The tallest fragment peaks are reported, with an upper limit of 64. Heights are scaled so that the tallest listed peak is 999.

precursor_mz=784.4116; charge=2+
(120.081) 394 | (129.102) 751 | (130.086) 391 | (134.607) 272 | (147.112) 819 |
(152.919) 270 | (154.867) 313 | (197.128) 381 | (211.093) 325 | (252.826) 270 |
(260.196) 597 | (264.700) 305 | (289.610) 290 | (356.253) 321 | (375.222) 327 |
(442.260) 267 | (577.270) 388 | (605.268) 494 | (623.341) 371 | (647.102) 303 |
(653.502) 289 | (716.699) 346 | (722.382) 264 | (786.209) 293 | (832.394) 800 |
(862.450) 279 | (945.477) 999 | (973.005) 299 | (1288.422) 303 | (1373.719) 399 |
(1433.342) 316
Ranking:
* [-17.0265]-QIGADHVQIFTDIK | probable, 90%
Mods: cyclisation to pyroglutamate on the N-terminus; Formula: C71H110N18O22; Calculated mass: 1566.8042 Da; Explained intensity: 54%; Backbone bonds with an ion: 6 of 13; Taxon: Sparus aurata; Residues the ladder does not order: Q1-H6, V7-Q8, F10-T11
Explained peaks:
(120.081) 394 imm(F) | (129.102) 751 y1-H2O | (130.086) 391 y1-NH3 | (134.607) 272 ? | (147.112) 819 y1 |
(152.919) 270 ? | (154.867) 313 ? | (197.128) 381 a2 | (211.093) 325 ? | (252.826) 270 ? |
(260.196) 597 y2 | (264.700) 305 ? | (289.610) 290 ? | (356.253) 321 ? | (375.222) 327 y3 |
(442.260) 267 ? | (577.270) 388 a6 | (605.268) 494 b6 | (623.341) 371 y5 | (647.102) 303 ? |
(653.502) 289 ? | (716.699) 346 ? | (722.382) 264 ? | (786.209) 293 ? | (832.394) 800 b8 |
(862.450) 279 ? | (945.477) 999 b9 | (973.005) 299 ? | (1288.422) 303 ? | (1373.719) 399 ? |
(1433.342) 316 ?

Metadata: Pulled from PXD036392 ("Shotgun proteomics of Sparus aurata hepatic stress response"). Sample source (organism): Sparus aurata. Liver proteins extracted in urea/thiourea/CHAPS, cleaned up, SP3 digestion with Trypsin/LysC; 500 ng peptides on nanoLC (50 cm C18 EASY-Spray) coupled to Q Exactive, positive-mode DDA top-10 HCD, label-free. Sample conditions: material: liver; trial: net handling; time: 45 days. Proteins were cut into peptides with trypsin. The instrument was Q Exactive.